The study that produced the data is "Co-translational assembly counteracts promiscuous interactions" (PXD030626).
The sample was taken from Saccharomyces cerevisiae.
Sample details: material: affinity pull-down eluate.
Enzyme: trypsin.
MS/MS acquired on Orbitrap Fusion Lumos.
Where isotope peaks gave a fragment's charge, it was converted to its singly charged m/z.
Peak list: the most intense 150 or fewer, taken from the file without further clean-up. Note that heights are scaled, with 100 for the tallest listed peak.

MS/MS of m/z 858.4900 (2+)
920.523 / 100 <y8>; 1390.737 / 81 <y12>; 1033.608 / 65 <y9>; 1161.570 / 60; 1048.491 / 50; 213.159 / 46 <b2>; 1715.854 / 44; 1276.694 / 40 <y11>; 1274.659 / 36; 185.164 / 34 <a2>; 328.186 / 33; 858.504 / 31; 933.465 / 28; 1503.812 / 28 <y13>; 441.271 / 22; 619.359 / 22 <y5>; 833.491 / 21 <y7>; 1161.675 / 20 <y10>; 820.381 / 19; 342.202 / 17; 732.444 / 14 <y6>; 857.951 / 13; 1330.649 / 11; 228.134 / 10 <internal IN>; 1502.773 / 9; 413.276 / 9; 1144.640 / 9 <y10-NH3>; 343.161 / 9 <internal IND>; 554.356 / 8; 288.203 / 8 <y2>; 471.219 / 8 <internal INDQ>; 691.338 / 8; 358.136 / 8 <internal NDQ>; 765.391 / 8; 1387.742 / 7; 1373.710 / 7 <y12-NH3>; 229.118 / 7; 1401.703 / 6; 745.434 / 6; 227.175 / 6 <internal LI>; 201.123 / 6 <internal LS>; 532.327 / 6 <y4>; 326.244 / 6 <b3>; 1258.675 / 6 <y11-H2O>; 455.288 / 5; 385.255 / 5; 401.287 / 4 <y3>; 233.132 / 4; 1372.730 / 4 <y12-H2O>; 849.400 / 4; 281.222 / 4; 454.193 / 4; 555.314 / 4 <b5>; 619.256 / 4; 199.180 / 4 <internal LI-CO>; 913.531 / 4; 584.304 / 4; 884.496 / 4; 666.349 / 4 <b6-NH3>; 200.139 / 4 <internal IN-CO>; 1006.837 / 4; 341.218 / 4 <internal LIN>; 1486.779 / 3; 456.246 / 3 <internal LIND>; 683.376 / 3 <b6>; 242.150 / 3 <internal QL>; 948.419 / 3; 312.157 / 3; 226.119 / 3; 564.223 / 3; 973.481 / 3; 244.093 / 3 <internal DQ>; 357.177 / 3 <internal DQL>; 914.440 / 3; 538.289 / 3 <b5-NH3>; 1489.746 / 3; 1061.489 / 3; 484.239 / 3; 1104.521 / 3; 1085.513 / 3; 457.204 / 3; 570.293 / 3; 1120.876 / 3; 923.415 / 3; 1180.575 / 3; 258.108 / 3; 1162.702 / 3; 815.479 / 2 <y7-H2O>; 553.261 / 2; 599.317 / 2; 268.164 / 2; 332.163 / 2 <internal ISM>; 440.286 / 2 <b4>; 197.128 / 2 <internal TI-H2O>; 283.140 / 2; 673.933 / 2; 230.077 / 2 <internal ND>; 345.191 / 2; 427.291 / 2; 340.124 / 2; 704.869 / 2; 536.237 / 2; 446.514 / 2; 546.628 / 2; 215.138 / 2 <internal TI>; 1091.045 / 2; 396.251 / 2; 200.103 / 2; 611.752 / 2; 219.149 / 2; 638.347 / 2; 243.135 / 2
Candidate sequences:
#1 VLINDQLSTISMILR: firm, 99%
PTMs: none
Chemical formula: C75H134N20O23S
Precursor mass error: +0.2 ppm
Bond coverage: 12 of 14
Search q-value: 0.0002
Taxon: Saccharomyces cerevisiae
Precursor neutral mass: 1714.965 Da
Residues whose order the peaks leave open: V1-L2, L14-R15